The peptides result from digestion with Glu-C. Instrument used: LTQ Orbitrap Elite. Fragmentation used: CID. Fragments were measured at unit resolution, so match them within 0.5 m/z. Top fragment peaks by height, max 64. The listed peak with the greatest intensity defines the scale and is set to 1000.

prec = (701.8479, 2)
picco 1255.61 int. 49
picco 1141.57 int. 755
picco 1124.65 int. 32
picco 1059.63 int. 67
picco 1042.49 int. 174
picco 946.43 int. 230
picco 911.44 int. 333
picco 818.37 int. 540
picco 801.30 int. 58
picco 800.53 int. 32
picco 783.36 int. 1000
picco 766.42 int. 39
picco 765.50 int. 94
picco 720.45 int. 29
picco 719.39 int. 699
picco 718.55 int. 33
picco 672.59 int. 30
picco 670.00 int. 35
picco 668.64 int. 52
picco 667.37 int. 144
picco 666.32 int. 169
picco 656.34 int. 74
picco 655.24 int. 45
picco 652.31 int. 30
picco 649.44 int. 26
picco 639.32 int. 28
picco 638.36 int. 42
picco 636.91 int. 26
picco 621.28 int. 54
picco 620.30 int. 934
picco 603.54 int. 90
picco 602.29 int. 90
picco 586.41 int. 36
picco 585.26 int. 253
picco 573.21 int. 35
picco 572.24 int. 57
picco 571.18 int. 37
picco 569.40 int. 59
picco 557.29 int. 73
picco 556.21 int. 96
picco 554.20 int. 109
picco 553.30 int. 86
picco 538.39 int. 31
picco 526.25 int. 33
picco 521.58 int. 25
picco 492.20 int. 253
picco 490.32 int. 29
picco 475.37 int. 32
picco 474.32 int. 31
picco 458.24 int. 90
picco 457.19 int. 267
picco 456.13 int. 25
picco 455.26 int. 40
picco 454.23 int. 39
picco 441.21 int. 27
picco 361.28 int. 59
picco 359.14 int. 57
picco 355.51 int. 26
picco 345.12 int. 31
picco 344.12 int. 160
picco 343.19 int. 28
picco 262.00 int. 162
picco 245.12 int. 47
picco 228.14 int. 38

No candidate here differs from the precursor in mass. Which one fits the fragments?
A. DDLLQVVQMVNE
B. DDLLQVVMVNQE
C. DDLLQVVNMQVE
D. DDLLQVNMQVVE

A; DDLLQVVQMVNE. b and y ions matched in the spectrum: 16 for A, 10 for B, 10 for C and 9 for D.

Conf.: 0.99
Peak labels: 245.12 is y2-NH3+; 262.00 is y2+; 343.19 is y3-H2O+; 344.12 is b3+; 361.28 is y3+; 457.19 is b4+; 458.24 is b4+ isotope; 492.20 is y4+; 585.26 is b5+; 586.41 is b5+ isotope; 602.29 is y5-H2O+; 620.30 is y5+; 621.28 is y5+ isotope; 656.34 is a6+; 666.32 is b6-H2O+; 719.39 is y6+; 720.45 is y6+ isotope; 765.50 is b7-H2O+; 783.36 is b7+; 801.30 is y7-NH3+; 818.37 is y7+; 911.44 is b8+; 946.43 is y8+; 1042.49 is b9+; 1059.63 is y9+; 1141.57 is b10+; 1255.61 is b11+